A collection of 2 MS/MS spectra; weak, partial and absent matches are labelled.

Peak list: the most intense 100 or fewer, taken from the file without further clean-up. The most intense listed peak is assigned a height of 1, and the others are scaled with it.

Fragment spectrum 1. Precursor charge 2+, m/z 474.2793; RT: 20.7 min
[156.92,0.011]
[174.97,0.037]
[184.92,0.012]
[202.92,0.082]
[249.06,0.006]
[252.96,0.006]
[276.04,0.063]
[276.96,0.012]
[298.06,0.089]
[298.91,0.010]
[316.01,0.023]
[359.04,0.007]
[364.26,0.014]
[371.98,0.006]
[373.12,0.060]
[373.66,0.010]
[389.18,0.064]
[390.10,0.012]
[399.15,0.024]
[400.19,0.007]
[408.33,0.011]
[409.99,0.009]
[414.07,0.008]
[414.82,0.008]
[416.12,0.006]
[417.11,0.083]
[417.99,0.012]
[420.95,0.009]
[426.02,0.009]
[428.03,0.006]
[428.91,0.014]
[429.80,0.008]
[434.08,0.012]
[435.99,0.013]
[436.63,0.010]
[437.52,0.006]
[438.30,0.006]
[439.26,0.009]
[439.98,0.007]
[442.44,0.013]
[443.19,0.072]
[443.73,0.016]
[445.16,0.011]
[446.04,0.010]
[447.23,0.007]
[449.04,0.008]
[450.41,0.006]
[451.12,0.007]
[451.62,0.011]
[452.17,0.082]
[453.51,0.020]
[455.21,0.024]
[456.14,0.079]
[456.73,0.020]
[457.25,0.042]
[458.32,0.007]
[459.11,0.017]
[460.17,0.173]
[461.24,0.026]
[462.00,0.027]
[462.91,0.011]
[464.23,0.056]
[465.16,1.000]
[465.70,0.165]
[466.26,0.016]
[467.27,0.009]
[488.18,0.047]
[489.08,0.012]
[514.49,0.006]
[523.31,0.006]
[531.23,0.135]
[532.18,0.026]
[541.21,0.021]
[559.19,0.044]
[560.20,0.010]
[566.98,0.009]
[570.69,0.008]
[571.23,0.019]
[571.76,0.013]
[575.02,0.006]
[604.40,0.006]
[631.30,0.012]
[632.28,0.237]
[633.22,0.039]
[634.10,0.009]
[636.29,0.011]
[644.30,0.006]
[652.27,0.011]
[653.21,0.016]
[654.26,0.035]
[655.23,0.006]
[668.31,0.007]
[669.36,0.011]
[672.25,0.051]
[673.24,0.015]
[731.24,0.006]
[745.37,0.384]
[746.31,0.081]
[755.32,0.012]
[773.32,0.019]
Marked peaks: 276.04 y2 +TR; 389.18 y3 +I; 488.18 y4 +V; 745.37 y6 +RT; 373.12 y6^2+; 202.92 b2 +CV; 460.17 b4 +RT; 559.19 b5 +V; 672.25 b6 +I; 443.19 b4-17; 541.21 b5-18; 654.26 b6-18; 531.23 a5; 465.16 p-18^2+; 390.10 y3 iso1; 461.24 b4 iso1; 489.08 y4 iso1; 560.20 b5 iso1; 673.24 b6 iso1; 746.31 y6 iso1
Candidate sequences:
1) CVRTVITR, probability 85%
2) anything else, probability 15%

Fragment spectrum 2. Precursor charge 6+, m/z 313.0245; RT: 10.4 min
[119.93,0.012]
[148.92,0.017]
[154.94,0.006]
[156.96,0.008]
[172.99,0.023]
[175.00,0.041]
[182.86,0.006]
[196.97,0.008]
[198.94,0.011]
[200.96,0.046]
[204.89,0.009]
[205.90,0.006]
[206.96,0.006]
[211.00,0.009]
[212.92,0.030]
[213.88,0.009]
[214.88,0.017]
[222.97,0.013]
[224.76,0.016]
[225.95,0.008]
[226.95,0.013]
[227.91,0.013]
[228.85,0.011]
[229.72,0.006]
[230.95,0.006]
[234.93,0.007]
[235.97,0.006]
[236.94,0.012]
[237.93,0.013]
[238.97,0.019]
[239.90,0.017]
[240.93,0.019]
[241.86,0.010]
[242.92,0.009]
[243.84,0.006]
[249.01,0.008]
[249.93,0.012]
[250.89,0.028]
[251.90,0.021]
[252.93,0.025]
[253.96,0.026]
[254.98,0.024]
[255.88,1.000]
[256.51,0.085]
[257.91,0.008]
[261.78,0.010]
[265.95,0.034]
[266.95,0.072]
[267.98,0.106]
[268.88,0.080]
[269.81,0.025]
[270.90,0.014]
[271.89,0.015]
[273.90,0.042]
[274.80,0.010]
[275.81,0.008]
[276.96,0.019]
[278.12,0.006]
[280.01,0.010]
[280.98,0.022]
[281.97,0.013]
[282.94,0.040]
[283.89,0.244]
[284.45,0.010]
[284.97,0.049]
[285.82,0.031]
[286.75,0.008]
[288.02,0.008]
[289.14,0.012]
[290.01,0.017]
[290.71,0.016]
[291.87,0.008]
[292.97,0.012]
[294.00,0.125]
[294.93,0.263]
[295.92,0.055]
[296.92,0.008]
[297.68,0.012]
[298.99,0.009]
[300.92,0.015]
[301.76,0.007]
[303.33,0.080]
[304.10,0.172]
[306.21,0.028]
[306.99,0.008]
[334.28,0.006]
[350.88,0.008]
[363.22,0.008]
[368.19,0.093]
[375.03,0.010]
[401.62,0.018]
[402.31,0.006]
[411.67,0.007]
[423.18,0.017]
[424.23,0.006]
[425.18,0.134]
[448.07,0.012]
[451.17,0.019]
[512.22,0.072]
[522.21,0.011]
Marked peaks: none
Candidate sequences: unidentified

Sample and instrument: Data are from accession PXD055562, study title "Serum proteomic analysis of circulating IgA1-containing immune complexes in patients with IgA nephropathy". Sample origin: Homo sapiens. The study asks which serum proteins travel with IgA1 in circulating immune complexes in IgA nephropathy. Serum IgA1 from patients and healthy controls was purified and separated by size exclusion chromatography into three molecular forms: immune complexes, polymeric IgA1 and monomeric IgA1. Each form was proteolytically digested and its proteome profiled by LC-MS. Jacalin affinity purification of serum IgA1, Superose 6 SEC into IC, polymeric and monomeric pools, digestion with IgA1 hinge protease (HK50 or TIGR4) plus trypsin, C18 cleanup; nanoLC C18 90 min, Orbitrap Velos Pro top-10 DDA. Recorded for this sample: material: blood serum; extract: polymeric IgA1 fraction. Proteolysis was carried out with trypsin. Run on LTQ Orbitrap Velos. Fragment tolerance: 0.5 m/z.